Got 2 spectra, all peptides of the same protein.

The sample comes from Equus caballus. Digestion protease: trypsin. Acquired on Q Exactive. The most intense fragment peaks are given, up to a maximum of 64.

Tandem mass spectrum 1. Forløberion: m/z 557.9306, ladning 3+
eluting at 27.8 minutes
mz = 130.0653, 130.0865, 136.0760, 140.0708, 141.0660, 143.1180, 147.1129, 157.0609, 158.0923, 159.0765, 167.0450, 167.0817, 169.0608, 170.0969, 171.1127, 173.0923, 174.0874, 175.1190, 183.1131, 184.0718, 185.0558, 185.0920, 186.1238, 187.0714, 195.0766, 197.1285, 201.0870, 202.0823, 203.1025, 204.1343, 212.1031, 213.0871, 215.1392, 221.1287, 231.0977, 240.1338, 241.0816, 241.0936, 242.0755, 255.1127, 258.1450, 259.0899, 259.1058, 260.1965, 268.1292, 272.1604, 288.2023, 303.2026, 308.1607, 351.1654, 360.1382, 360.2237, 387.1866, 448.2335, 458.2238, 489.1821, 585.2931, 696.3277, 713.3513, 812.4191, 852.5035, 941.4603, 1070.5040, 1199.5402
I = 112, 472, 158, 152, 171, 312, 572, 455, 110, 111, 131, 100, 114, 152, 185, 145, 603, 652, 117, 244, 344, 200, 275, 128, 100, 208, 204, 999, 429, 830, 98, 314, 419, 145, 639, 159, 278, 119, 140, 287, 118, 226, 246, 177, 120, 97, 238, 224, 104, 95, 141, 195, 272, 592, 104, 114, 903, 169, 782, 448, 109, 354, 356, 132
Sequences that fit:
1. NSGLTEEEVQHC(cam)IR [very strong, 99%]
Explained peaks: 175.1190 = y1, 288.2023 = y2, 448.2335 = y3, 585.2931 = y4, 713.3513 = y5, 812.4191 = y6, 941.4603 = y7, 1070.5040 = y8, 1199.5402 = y9, 202.0823 = b2, 259.1058 = b3, 158.0923 = y1-NH3, 696.3277 = y5-NH3, 184.0718 = b2-H2O, 185.0558 = b2-NH3, 241.0936 = b3-H2O, 242.0755 = b3-NH3, 174.0874 = a2, 143.1180 = int GL-CO, 171.1127 = int GL, 197.1285 = int LT-H2O, 203.1025 = int TE-CO, 213.0871 = int TE-H2O, 215.1392 = int LT, 231.0977 = int TE, 240.1338 = int SGL-H2O, 241.0816 = int EE-H2O, 258.1450 = int SGL, 259.0899 = int EE, 272.1604 = int GLT, 360.1382 = int TEE, 489.1821 = int TEEE

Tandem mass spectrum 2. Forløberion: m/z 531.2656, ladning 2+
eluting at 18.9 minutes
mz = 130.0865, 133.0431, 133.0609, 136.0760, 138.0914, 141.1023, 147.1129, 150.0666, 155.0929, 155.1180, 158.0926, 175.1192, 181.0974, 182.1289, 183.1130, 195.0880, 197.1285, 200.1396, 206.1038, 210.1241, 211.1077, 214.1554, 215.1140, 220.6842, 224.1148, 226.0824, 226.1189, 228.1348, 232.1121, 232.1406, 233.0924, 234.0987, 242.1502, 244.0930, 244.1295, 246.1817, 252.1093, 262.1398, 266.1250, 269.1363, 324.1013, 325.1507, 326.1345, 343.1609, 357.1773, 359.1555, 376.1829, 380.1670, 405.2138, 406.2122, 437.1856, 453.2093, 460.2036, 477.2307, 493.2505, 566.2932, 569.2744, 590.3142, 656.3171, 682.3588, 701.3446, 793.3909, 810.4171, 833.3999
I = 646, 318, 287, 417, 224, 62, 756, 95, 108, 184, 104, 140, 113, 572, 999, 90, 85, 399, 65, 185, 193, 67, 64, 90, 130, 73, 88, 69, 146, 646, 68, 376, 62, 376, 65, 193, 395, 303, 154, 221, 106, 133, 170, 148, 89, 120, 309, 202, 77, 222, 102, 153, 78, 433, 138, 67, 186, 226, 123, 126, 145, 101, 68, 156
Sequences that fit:
1. GGHQLYC(cam)VK [strong, 95%]
Explained peaks: 147.1129 = y1, 246.1817 = y2, 406.2122 = y3, 569.2744 = y4, 682.3588 = y5, 810.4171 = y6, 252.1093 = b3, 380.1670 = b4, 493.2505 = b5, 656.3171 = b6, 130.0865 = y1-NH3, 793.3909 = y6-NH3, 234.0987 = b3-H2O, 224.1148 = a3, 405.2138 = int QLY, 437.1856 = int LYC(cam), 133.0431 = Imm-C(cam), 136.0760 = Imm-Y
Likely co-fragmented peptide: QVDQLTNDK, 2+, precursor 530.77. Ions: 228.1348 = b2, 262.1398 = y2, 343.1609 = b3, 376.1829 = y3, 477.2307 = y4, 590.3142 = y5, 833.3999 = y7

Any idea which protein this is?
Complement component C6 (C6, A0A5F5PZ48).

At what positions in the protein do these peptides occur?
NSGLTEEEVQHCIR (408-421), GGHQLYCVK (911-919).

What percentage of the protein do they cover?
Sequence coverage: 23/954 residues, 2%.